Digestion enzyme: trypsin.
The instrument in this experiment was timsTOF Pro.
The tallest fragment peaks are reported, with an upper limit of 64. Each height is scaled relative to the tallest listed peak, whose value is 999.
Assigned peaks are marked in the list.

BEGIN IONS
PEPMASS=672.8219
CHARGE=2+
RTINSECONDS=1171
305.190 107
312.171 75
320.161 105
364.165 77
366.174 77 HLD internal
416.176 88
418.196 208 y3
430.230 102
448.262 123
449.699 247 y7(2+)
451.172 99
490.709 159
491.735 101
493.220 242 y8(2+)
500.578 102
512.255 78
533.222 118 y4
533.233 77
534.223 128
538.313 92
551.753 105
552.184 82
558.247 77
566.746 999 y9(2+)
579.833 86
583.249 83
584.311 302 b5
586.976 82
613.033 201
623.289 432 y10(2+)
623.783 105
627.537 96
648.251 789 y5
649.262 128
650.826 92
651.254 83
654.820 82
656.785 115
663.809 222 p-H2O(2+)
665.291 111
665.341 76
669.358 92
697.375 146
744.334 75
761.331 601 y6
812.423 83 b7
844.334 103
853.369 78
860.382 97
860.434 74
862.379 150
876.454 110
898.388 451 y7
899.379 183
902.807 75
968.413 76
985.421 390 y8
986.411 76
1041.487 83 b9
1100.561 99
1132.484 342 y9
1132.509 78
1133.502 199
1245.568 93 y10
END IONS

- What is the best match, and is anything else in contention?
  VLFSHLDDNER 0.99

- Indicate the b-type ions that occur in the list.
  b5, b7 and b9.